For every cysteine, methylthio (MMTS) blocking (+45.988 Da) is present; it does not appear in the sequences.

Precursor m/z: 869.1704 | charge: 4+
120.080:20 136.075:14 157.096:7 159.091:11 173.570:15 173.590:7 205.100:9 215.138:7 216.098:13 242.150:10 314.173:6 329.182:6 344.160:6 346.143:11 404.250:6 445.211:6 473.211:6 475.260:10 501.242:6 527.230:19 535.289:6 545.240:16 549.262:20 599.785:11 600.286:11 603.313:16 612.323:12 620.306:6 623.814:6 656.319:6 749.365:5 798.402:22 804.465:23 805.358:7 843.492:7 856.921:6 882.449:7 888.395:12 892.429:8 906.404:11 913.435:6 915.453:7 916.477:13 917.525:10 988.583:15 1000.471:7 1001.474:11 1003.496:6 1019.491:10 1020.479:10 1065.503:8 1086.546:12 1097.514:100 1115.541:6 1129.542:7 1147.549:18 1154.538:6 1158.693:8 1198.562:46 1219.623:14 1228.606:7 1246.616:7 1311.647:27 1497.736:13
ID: TMGPSAPYTLQVVDMVASQWLTPSDWHQTAR
Confidence in the match: 99%
Runners-up: none close
PTMs: none
Elemental formula: C154H233N41O47S2
Matched intensity: 67%
Cleavages seen: 17 of 30
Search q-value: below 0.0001
Protein match: BC005685 protein (BC005685, Q99J11)
Residues: 115-145
Taxon: Mus musculus
Neutral mass: 3472.652 Da
Peak identities: y4 = 475.260, y5 +H = 612.323, y6 +W = 798.402, y7 +D = 913.435, y8 +S = 1000.471, y9 +P = 1097.514, y9^2 = 549.262, y10 +T = 1198.562, y10^2 = 599.785, y11 +L = 1311.647, y12 +W = 1497.736, y12^2 = 749.365, y14^2 +SQ = 856.921, y15^2 +A = 892.429, b6 = 545.240, b8 +PY = 805.358, b9 +T = 906.404, b10 +L = 1019.491, b11 +Q = 1147.549, b12 +V = 1246.616, b6-18 = 527.230, b9-18 = 888.395, b10-18 = 1001.474, b11-18 = 1129.542, b12-18 = 1228.606, a2 = 205.100, int. TL = 215.138, int. SQ = 216.098, int. LQ = 242.150, int. VVD = 314.173, int. VDM = 346.143, int. VVDM = 445.211, int. PYTLQ = 603.313, Y immonium = 136.075, W immonium = 159.091, y10^2 isotope = 600.286

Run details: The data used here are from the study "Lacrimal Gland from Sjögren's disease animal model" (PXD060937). Origin (species): Mus musculus. Recorded for this sample: material: lacrimal gland; strain: NOR/LtJ (NOD-derived); health: Sjögren's disease model (dry eye); time: 38 weeks of age; extract: urea lysate, S-Trap tryptic digest. The proteins were cleaved with trypsin. Acquired on Orbitrap Fusion ETD with HCD.